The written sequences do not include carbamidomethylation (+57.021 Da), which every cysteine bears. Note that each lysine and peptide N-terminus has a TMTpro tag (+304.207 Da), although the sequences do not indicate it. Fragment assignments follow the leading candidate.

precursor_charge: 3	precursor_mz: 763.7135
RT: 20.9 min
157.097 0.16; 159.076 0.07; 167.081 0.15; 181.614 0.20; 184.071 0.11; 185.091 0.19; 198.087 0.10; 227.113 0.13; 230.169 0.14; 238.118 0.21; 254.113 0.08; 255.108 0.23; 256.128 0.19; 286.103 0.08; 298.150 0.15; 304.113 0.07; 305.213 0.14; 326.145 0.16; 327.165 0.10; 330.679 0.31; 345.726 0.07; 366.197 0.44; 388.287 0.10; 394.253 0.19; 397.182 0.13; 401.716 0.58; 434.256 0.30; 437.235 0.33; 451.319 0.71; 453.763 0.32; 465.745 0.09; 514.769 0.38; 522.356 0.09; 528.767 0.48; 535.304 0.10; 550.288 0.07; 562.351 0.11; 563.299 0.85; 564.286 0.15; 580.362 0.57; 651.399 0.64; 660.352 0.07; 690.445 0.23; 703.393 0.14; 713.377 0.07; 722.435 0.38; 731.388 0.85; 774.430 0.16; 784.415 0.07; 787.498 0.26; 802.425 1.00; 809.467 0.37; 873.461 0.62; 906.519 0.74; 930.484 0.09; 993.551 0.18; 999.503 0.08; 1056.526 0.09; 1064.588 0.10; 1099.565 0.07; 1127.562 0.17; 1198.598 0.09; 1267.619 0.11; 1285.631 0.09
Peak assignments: internal SP-CO 157.097, internal AS 159.076, internal SP-H2O 167.081, internal SP 185.091, internal ASP-H2O 238.118, internal ASP 256.128, whole tag 305.213, internal AASP 327.165, b1 434.256, y1 451.319, y6²⁺ 453.763, a2 535.304, y2-H2O 562.351, b2 563.299, y2 580.362, y3 651.399, b3 660.352, a4 703.393, b4-H2O 713.377, y4 722.435, b4 731.388, a5 774.430, b5-H2O 784.415, b5 802.425, y5 809.467, b6 873.461, y6 906.519, b7 930.484, y7 993.551, b8-H3PO4 999.503, b9-H3PO4 1056.526, y8 1064.588, b10-H3PO4 1127.562, b11-H3PO4 1198.598, b12-H3PO4 1285.631
Leading candidate: EEPAAAGS[+79.9663]GAASPSAAEK (0.99)
Modified residues: phosphorylation on S8
Elemental formula: C81[13C]14H156N21[15N]4O37P
Precursor error: +0.2 ppm
Explained intensity: 65%
From protein: Myristoylated alanine-rich C-kinase substrate (MARCKS, P29966)
Position in protein: 70-87
Taxon: Homo sapiens
Measured neutral mass: 2288.119 Da
Order not fixed by the main ion series: S8-A10

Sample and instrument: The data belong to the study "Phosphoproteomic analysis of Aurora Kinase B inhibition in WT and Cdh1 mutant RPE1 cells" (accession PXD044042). Sample from Homo sapiens. Protein digestion was performed with trypsin. The measurements used Orbitrap Eclipse as the mass spectrometer and HCD for fragmentation.